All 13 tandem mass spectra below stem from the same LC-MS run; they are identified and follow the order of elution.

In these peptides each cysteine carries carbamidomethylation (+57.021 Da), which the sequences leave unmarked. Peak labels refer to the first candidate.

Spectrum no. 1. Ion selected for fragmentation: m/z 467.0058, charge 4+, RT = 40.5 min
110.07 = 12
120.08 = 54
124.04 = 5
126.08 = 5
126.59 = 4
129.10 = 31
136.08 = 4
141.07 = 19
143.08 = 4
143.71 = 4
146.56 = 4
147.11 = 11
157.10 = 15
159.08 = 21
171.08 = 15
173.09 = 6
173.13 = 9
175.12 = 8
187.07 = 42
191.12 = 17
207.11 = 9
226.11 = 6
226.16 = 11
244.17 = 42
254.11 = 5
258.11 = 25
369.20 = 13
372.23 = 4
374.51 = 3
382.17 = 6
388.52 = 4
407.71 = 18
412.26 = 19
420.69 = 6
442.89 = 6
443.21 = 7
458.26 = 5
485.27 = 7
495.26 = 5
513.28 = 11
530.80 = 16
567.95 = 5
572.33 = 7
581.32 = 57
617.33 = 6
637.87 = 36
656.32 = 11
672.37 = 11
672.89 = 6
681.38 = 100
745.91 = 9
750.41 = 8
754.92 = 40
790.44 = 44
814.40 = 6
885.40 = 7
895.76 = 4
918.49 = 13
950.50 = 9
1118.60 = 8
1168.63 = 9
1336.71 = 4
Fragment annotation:
mz,ion
147.11,y1 +K
244.17,y2 +P
412.26,y4 +PA
530.80,y10++
581.32,y11++ +T
637.87,y12++ +L
681.38,y13++ +S
754.92,y14++ +F
790.44,y15++ +A
157.10,b2 +VG
226.16,y2-H2O
672.37,y13-H2O++
745.91,y14-H2O++
129.10,a2
141.07,internal TG-H2O
159.08,internal TG
187.07,internal GE
258.11,internal GEA
120.08,imm. F
136.08,imm. Y
First choice: VGEAFSLTGRYSGKPAPK - secure
Mods: none
Monoisotopic mass: 1863.9843 Da
Error: +5.2 ppm
Share of listed intensity explained: 66%
Cleavages seen: 10 of 17
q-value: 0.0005
From protein: Titin (TTN, A0ABM5EUM0)

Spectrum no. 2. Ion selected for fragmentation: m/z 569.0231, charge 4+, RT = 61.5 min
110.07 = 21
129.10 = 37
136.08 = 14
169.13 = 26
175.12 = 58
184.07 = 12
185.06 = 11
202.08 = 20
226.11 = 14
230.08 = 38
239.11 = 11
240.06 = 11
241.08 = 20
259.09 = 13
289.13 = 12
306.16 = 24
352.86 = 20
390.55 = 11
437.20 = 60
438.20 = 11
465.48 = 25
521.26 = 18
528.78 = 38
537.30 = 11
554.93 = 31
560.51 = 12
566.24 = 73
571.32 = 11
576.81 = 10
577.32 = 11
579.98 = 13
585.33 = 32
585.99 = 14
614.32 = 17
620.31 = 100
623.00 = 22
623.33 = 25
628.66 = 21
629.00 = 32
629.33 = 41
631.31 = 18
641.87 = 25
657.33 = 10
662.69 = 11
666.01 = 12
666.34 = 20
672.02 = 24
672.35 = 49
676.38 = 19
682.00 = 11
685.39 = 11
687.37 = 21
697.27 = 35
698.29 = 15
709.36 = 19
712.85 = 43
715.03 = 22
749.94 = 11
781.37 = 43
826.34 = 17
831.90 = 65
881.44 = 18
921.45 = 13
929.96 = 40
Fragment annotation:
mz,ion
175.12,y1 +R
631.31,y9++
712.85,y10++ +Y
781.37,y11++ +H
521.26,y11+++
831.90,y12++ +T
554.93,y12+++
881.44,y13++ +V
929.96,y14++ +P
620.31,y14+++
682.00,y17+++ +GGA
230.08,b2 +ND
614.32,y4-H2O
921.45,y14-NH3++
202.08,a2
110.07,imm. H
136.08,imm. Y
First choice: NDGGAPVTHYNIECLRWDR - probable
Mods: only the fixed ones
Monoisotopic mass: 2272.0443 Da
Error: +8.3 ppm
Share of listed intensity explained: 36%
Cleavages seen: 8 of 18
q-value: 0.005
From protein: Titin (TTN, A0ABM5EUM0)

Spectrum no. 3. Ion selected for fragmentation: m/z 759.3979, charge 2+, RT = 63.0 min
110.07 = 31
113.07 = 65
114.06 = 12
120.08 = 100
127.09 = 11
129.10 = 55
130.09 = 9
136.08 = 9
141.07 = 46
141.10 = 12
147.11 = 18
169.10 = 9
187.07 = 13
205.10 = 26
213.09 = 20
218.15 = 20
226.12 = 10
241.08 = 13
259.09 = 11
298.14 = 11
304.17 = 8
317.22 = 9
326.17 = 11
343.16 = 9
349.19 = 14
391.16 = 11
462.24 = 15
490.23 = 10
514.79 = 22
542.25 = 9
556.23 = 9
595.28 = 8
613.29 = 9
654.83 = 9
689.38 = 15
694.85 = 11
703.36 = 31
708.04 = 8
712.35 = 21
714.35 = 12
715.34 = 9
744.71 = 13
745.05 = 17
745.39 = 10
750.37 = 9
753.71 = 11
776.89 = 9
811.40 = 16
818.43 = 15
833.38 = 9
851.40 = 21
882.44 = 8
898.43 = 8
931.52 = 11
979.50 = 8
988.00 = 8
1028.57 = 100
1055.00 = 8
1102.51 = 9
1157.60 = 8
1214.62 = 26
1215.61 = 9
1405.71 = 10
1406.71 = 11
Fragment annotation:
mz,ion
147.11,y1 +K
218.15,y2 +A
317.22,y3 +V
689.38,y7
818.43,y8 +E
931.52,y9 +L
1028.57,y10 +P
514.79,y10++
1157.60,y11 +E
1214.62,y12 +G
205.10,b2 +FG
304.17,b3 +V
490.23,b5 +GE
1102.51,b11
129.10,y1-H2O
130.09,y1-NH3
811.40,b8-H2O
898.43,b9-H2O
462.24,a5
343.16,internal GVGE
542.25,internal PLESD
613.29,internal PLESDA
120.08,imm. F
First choice: FGVGEPLESDAVVAK - secure
Mods: none
Monoisotopic mass: 1516.7773 Da
Error: +2.6 ppm
Share of listed intensity explained: 47%
Cleavages seen: 11 of 14
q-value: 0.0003
From protein: Titin (TTN, A0ABM5EUM0)

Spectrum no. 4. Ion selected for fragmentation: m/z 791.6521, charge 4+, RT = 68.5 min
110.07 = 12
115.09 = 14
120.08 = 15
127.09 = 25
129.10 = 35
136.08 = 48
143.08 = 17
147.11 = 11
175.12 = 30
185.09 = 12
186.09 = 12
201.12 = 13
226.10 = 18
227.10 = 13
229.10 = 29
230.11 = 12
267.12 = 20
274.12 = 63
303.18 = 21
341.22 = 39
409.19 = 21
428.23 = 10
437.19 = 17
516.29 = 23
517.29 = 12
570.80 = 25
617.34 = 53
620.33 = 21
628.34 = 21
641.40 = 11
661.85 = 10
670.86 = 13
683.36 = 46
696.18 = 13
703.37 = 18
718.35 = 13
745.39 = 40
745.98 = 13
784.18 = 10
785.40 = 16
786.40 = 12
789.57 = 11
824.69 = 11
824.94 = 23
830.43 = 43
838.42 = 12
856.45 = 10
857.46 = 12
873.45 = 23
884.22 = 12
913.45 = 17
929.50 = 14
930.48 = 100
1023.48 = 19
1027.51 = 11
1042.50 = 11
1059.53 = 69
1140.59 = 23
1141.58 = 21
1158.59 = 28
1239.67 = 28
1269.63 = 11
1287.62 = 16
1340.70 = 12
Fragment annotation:
mz,ion
175.12,y1 +R
303.18,y2 +Q
516.29,y4 +NV
617.34,y5 +T
745.39,y6 +Q
873.45,y7 +Q
930.48,y8 +G
1059.53,y9 +E
1158.59,y10 +V
143.08,b2 +AA
274.12,b3 +M
437.19,b4 +Y
838.42,b15++
428.23,y7-H2O++
913.45,y8-NH3
1042.50,y9-NH3
1140.59,y10-H2O
1141.58,y10-NH3
570.80,y10-H2O++
1269.63,y11-NH3
785.40,y14-H2O++
115.09,a2
409.19,a4
186.09,internal GQ
201.12,internal TV
227.10,internal PE
230.11,internal TQ
136.08,imm. Y
First choice: AAMYPETVEDRSLLVTTQVEGQQTNVQR - probable
Mods: none
Monoisotopic mass: 3162.5615 Da
Error: +5.6 ppm
Share of listed intensity explained: 54%
Cleavages seen: 13 of 27
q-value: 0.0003
From protein: Junction plakoglobin isoform X1 (JUP, A0ABM5GRV0)

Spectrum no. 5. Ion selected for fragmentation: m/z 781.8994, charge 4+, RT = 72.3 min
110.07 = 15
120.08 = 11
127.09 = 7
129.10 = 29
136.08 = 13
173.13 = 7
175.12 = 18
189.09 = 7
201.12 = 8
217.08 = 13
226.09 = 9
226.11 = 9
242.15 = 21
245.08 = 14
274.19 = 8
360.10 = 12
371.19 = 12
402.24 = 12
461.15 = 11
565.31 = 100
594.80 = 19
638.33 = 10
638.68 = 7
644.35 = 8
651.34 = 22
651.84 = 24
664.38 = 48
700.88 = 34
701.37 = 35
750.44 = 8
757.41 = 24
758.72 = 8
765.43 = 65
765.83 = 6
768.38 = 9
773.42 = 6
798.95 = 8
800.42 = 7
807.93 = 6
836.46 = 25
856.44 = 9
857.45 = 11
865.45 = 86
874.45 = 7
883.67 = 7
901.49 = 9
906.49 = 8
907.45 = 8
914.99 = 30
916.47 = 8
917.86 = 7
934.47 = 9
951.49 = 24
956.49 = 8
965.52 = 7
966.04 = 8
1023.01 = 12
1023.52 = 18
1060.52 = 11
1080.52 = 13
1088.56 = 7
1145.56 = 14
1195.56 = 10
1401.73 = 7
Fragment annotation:
mz,ion
175.12,y1 +R
274.19,y2 +V
402.24,y3 +Q
565.31,y4 +Y
664.38,y5 +V
765.43,y6 +T
836.46,y7 +A
951.49,y8 +D
1080.52,y9 +E
1195.56,y10 +D
242.15,b2 +IQ
371.19,b3 +E
1060.52,b9
594.80,b10++ +Q
651.34,b11++ +L
700.88,b12++ +V
757.41,b13++ +I
807.93,b14++ +T
865.45,b15++ +D
914.99,b16++ +V
965.52,b17++ +T
1023.01,b18++ +D
934.47,y8-NH3
856.44,b15-H2O++
956.49,b17-H2O++
173.13,internal VT-CO
189.09,internal TD-CO
201.12,internal VT
217.08,internal TD
245.08,internal DE
360.10,internal DED
461.15,internal TDED
110.07,imm. H
120.08,imm. F
136.08,imm. Y
651.84,b11++ iso1
701.37,b12++ iso1
1023.52,b18++ iso1
First choice: IQEFKGGYHQLVITDVTDEDATVYQVR - secure
Mods: none
Monoisotopic mass: 3123.5513 Da
Error: +5.5 ppm
Share of listed intensity explained: 78%
Cleavages seen: 20 of 26
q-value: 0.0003
From protein: Titin (TTN, A0ABM5EUM0)

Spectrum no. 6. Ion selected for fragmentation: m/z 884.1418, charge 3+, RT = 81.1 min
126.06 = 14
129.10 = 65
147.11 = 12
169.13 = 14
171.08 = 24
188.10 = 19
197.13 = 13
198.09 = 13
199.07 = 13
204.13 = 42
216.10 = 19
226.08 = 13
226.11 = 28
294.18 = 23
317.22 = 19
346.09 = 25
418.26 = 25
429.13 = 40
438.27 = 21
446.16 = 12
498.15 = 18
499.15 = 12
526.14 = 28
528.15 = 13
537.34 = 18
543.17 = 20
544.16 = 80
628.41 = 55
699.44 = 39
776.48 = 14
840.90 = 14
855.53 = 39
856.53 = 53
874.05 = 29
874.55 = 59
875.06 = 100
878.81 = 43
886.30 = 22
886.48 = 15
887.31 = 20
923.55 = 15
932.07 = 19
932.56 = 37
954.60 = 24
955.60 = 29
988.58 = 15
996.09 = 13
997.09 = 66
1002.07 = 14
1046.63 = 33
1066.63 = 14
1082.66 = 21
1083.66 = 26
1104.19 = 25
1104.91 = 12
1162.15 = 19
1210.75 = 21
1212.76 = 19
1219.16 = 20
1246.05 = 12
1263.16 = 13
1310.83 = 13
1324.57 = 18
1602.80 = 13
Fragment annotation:
mz,ion
147.11,y1 +K
204.13,y2 +G
317.22,y3 +I
418.26,y4 +T
628.41,y6 +PL
699.44,y7 +A
855.53,y9 +GV
954.60,y10 +V
1082.66,y11 +Q
1210.75,y12 +K
874.05,y17++
996.09,y19++ +ED
216.10,b2 +QS
446.16,b4 +DD
129.10,y1-H2O
198.09,b2-H2O
199.07,b2-NH3
429.13,b4-NH3
543.17,b5-H2O
544.16,b5-NH3
1324.57,b12-NH3
188.10,a2
346.09,internal DDD
438.27,internal PVLQ
537.34,internal PVLQV
874.55,y17++ iso1
875.06,y17++ iso2
955.60,y10 iso1
1083.66,y11 iso1
First choice: QSDDDVEDPVLQVKQVGVAPLTIGK - secure
Mods: none
Monoisotopic mass: 2649.3861 Da
Error: +6.6 ppm
Share of listed intensity explained: 55%
Cleavages seen: 14 of 24
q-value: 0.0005
From protein: Collagen alpha-3(VI) chain isoform X2 (COL6A3, A0A6J0UD58)

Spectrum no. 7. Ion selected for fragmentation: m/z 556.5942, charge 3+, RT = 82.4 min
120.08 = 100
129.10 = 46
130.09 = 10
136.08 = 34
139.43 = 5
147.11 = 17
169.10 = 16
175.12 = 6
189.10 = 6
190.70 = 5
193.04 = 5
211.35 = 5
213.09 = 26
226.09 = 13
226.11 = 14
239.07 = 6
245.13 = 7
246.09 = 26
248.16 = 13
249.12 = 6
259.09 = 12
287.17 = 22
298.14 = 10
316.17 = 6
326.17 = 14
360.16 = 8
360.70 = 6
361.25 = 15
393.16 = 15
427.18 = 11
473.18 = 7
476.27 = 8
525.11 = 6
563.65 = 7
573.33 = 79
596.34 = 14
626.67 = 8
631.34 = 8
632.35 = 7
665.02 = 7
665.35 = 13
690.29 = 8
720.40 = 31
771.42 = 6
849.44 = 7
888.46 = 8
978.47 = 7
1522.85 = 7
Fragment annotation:
mz,ion
147.11,y1 +K
248.16,y2 +T
361.25,y3 +L
476.27,y4 +D
573.33,y5 +P
287.17,y5++
720.40,y6 +F
360.70,y6++
849.44,y7 +E
978.47,y8 +E
246.09,b2 +MN
393.16,b3 +F
690.29,b6 +PAE
129.10,y1-H2O
130.09,y1-NH3
473.18,b4-NH3
169.10,internal PA
213.09,internal PD
245.13,internal FP
259.09,internal EE
298.14,internal PAE
316.17,internal FPA
326.17,internal PDL
360.16,internal FPD
427.18,internal PAEE
120.08,imm. F
First choice: MNFPAEEEFPDLTK - secure
Mods: none
Monoisotopic mass: 1666.7549 Da
Error: +3.5 ppm
Share of listed intensity explained: 73%
Cleavages seen: 10 of 13
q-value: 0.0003
From protein: Creatine kinase M-type (CKM, A0A6J0T6F6)

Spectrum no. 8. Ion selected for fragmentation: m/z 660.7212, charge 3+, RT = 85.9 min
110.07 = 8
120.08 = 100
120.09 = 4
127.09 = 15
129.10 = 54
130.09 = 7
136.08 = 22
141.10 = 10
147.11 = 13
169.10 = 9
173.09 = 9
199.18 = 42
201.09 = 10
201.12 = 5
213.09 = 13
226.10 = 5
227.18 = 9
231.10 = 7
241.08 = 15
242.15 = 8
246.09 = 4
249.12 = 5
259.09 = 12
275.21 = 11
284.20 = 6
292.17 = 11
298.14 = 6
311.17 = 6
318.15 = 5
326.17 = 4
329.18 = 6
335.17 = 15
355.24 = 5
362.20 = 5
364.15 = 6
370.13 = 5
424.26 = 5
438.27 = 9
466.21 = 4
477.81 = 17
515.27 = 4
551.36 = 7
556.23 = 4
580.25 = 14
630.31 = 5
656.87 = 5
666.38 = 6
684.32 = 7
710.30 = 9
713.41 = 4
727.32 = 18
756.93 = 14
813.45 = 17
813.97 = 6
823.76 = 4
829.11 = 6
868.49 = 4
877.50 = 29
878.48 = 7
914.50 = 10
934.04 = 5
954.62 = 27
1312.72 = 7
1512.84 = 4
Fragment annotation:
mz,ion
147.11,y1 +K
362.20,y3 +SQ
954.62,y8
477.81,y8++
1312.72,y11 +QDD
656.87,y11++
713.41,y12++ +I
1512.84,y13 +S
756.93,y13++
877.50,y16++ +GAL
934.04,y17++ +I
227.18,b2 +LI
284.20,b3 +G
355.24,b4 +A
129.10,y1-H2O
130.09,y1-NH3
173.09,y3-NH3++
868.49,y16-H2O++
199.18,a2
242.15,internal IGA
First choice: LIGALSIQDDPRLLLSQK - secure
Mods: none
Monoisotopic mass: 1979.1415 Da
Error: +0.1 ppm
Share of listed intensity explained: 37%
Cleavages seen: 10 of 17
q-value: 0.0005
From protein: Nebulin isoform X1 (NEB, A0ABM5F1Q5)

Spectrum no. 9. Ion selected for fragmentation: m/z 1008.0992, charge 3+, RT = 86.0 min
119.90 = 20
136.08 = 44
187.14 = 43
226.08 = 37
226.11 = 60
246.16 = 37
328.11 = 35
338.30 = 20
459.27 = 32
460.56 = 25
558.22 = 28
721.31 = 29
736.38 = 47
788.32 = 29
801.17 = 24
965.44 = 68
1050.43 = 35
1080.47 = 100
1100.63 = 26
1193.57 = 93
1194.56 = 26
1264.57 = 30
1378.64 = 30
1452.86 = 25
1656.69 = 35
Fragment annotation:
mz,ion
246.16,y2 +AR
459.27,y4 +NV
736.38,y6 +NY
965.44,y8 +ND
1080.47,y9 +D
1193.57,y10 +L
1378.64,y12 +NA
788.32,b7
1050.43,b9 +VY
187.14,a2
328.11,internal DPD
558.22,internal PDDMV
136.08,imm. Y
First choice: TLDPDDMVYCGVYDNALDNDNYNVAR - probable
Mods: only the fixed ones
Monoisotopic mass: 3021.2757 Da
Error: +0.0 ppm
Share of listed intensity explained: 64%
Cleavages seen: 9 of 25
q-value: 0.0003

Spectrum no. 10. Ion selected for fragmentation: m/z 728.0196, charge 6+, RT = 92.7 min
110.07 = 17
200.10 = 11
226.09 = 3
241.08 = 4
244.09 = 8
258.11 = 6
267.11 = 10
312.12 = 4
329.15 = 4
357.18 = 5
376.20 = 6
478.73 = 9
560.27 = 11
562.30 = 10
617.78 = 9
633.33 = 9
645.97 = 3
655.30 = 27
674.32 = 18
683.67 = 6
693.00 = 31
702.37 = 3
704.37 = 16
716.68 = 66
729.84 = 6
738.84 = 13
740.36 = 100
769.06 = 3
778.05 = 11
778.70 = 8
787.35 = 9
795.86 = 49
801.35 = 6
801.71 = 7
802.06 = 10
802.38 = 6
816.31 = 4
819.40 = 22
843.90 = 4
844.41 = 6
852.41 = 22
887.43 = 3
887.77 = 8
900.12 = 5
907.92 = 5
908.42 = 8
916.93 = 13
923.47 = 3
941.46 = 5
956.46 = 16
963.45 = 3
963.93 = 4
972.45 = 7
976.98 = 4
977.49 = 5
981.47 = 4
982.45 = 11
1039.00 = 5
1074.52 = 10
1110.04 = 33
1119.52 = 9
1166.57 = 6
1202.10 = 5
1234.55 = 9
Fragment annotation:
mz,ion
376.20,y3 +NSR
562.30,y5 +SV
633.33,y6 +A
704.37,y7 +A
819.40,y8 +D
956.46,y9 +H
478.73,y9++
1119.52,y10 +Y
560.27,y10++
1234.55,y11 +D
617.78,y11++
674.32,y12++ +L
738.84,y13++ +E
795.86,y14++ +N
852.41,y15++ +L
916.93,y16++ +E
683.67,y37^6
267.11,b2 +HE
816.31,b7
982.45,b17++
655.30,b17+++
1039.00,b18++ +I
693.00,b18+++
1074.52,b19++ +A
716.68,b19+++
1110.04,b20++ +A
740.36,b20+++
1166.57,b21++ +I
778.05,b21+++
1202.10,b22++ +A
844.41,b23+++ +Q
887.43,b24+++ +E
802.38,y8-NH3
729.84,y13-H2O++
787.35,y14-NH3++
907.92,y16-H2O++
908.42,y16-NH3++
972.45,y17-NH3++
200.10,internal AQ
244.09,internal QD
258.11,internal EQ
329.15,internal AQE
357.18,internal VEQ
110.07,imm. H
887.77,b24+++ iso1
First choice: HEAFESDLAAHQDRVEQIAAIAQELNELDYHDAASVNSR - secure
Mods: none
Monoisotopic mass: 4362.0537 Da
Error: +4.6 ppm
Share of listed intensity explained: 88%
Cleavages seen: 21 of 38
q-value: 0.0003

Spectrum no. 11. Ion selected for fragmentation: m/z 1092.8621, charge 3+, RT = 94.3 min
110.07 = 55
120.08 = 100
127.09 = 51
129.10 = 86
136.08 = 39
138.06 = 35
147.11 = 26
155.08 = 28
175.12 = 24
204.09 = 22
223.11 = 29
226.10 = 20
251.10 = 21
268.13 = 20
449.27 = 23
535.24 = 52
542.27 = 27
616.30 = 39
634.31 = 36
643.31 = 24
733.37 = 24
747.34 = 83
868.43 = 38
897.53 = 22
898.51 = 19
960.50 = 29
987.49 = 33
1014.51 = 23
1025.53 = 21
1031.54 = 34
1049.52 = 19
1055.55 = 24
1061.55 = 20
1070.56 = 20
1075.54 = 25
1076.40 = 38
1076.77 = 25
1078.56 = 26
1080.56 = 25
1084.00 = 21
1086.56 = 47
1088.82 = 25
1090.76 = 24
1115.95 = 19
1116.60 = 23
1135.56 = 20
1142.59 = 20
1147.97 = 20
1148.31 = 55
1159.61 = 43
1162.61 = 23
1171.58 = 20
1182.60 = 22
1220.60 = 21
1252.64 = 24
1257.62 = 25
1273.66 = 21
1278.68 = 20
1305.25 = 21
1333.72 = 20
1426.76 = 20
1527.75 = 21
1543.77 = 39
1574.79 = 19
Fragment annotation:
mz,ion
147.11,y1 +K
535.24,y5
634.31,y6 +V
733.37,y7 +V
960.50,y9 +NL
1031.54,y10 +A
1159.61,y11 +Q
1543.77,y15
616.30,b5
747.34,b6 +M
1014.51,b9 +PGL
129.10,y1-H2O
1142.59,y11-NH3
110.07,imm. H
120.08,imm. F
136.08,imm. Y
First choice: MYHALMPGLENLTFDPDTAQANLVVSEDGK - probable
Mods: none
Monoisotopic mass: 3275.5479 Da
Error: +5.1 ppm
Share of listed intensity explained: 38%
Cleavages seen: 11 of 29
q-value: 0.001
From protein: Tripartite motif-containing protein 72 (TRIM72, A0A6J0UQD9)

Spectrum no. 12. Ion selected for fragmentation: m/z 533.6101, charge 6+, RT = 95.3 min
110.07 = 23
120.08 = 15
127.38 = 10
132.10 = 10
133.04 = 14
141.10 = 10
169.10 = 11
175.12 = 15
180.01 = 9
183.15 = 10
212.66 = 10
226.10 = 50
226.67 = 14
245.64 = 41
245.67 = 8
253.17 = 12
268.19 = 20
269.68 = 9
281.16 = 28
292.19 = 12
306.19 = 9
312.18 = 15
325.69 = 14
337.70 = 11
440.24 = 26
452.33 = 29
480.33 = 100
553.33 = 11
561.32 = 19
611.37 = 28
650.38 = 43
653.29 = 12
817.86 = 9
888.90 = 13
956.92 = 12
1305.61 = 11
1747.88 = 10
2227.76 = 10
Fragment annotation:
mz,ion
175.12,y1 +R
312.18,y2 +H
440.24,y3 +Q
553.33,y4 +I
650.38,y5 +P
325.69,y5++
653.29,y10++
817.86,y13++ +DIT
956.92,y15++ +FM
480.33,b4
611.37,b5 +M
306.19,b5++
253.17,b2-NH3
452.33,a4
141.10,internal PA-CO
169.10,internal PA
561.32,internal PAIAHA
110.07,imm. H
120.08,imm. F
133.04,imm. C(cam)
First choice: LRPLMPAIAHALFMDITHDNECPIQHR - probable
Mods: only the fixed ones
Monoisotopic mass: 3195.5892 Da
Error: +8.7 ppm
Share of listed intensity explained: 60%
Cleavages seen: 10 of 26
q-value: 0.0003
From protein: Glycogen debranching enzyme (AGL, A0A6J0UQ06)

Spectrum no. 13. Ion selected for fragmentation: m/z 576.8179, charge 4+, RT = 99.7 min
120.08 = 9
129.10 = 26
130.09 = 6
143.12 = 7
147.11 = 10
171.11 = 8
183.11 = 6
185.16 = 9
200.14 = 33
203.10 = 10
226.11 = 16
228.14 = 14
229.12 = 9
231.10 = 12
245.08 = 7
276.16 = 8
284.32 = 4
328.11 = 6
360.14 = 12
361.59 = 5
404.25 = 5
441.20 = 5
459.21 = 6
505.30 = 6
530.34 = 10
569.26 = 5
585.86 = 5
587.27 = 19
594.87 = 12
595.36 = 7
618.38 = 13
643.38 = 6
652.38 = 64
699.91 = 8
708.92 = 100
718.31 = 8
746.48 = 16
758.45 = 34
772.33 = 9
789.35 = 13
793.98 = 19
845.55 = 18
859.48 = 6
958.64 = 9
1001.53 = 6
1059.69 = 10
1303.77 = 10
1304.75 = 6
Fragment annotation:
mz,ion
147.11,y1 +K
276.16,y2 +E
404.25,y3 +K
505.30,y4 +T
618.38,y5 +L
746.48,y6 +K
845.55,y7 +V
958.64,y8 +I
1059.69,y9 +T
530.34,y9++
594.87,y10++ +E
1303.77,y11 +D
652.38,y11++
708.92,y12++ +L
758.45,y13++ +V
793.98,y14++ +A
228.14,b2 +NL
587.27,b5 +TEE
718.31,b6 +M
789.35,b7 +A
129.10,y1-H2O
130.09,y1-NH3
585.86,y10-H2O++
643.38,y11-H2O++
699.91,y12-H2O++
441.20,b4-NH3
569.26,b5-H2O
772.33,b7-NH3
200.14,a2
143.12,internal AV-CO
171.11,internal AV
203.10,internal TE-CO
229.12,internal LD
231.10,internal TE
245.08,internal DE
360.14,internal TEE
459.21,internal LDET
First choice: NLTEEMAVLDETIVKLTKEK - secure
Mods: none
Monoisotopic mass: 2303.2294 Da
Error: +5.7 ppm
Share of listed intensity explained: 88%
Cleavages seen: 16 of 19
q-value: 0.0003

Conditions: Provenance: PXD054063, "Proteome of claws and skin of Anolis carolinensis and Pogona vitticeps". Species listed for the study: Anolis carolinensis and Pogona vitticeps. The study tests whether genes linked to claws (hair keratin homologs and epidermal differentiation complex genes EDYM1 and EDCCs) are expressed as proteins in lizard claws. Claws or claw-bearing toes and skin of the green anole and bearded dragon were compared by shotgun proteomics. Experimental condition: material: back skin. Proteins were cut into peptides with trypsin. The fragmentation method was HCD, and the measurements were made on Orbitrap Exploris 480.